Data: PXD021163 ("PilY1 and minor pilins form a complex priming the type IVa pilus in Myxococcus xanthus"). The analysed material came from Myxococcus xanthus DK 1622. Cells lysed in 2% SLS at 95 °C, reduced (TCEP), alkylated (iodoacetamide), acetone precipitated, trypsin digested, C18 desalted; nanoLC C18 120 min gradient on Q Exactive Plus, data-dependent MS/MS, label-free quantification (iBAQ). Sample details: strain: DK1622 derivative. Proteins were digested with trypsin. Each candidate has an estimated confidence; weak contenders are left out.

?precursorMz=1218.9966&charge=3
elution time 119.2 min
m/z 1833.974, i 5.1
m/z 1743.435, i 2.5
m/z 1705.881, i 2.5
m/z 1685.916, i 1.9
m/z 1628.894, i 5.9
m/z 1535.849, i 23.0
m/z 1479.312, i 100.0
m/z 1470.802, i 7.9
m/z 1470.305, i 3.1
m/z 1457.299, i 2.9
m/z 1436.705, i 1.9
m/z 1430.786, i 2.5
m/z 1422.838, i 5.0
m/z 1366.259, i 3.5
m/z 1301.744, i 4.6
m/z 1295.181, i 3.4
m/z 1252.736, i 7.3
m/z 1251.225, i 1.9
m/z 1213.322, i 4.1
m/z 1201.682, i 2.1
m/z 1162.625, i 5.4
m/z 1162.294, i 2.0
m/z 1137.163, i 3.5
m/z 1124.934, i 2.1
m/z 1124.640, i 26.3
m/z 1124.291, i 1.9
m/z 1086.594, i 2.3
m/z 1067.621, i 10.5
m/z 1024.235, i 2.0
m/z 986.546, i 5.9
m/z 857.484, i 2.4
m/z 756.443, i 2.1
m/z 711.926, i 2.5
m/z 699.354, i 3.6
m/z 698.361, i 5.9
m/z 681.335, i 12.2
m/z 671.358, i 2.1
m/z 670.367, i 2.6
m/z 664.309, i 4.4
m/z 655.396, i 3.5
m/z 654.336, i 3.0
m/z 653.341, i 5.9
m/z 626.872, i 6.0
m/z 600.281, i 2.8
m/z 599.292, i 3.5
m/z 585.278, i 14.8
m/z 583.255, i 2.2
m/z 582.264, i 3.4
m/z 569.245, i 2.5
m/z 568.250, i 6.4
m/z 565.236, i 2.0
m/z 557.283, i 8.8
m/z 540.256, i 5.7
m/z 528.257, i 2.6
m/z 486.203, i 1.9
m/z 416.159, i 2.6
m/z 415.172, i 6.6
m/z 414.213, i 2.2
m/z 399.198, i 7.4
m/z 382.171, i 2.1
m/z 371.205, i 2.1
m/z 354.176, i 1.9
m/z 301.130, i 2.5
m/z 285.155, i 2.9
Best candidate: AVNNWLPEETVEAFRTYLVGIKGPLTTPVGGGIR
Confidence: firm, 99%
Modified residues: none; Elemental formula: C167H264N44O48; Monoisotopic mass: 3653.9570 Da; Mass error: +3.0 ppm; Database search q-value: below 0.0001; From protein: Isocitrate dehydrogenase [NADP] (icd, Q1D6J3); Protein positions: 73-106; Species: Myxococcus xanthus; Observed mass: 3653.968 Da; Residues the ladder does not order: A1-V2, A13-V19, G20-I21, P24-L25, P28-R34
Marked peaks:
285.155,b3+
301.130,internal NW
371.205,a4+
382.171,b4-NH3+
399.198,b4+
414.213,internal NWL
415.172,internal NNW
528.257,internal NNWL
557.283,a5+
568.250,b5-NH3+
585.278,b5+
626.872,y13++
655.396,y7+
670.367,a6+
681.335,b6-NH3+
698.361,b6+
711.926,y15++
756.443,y8+
857.484,y9+
1067.621,y11+
1124.640,y12+
1137.163,y22++
1162.294,y32+++
1162.625,y32+++ isotope
1201.682,y23++
1213.322,prec-NH3+++
1251.225,y24++
1252.736,y13+
1301.744,y25++
1366.259,y26++
1422.838,y15+
1430.786,y27++
1470.305,y28-H2O++
1470.802,y28-NH3++
1479.312,y28++
1535.849,y29++
1628.894,y30++
1685.916,y31++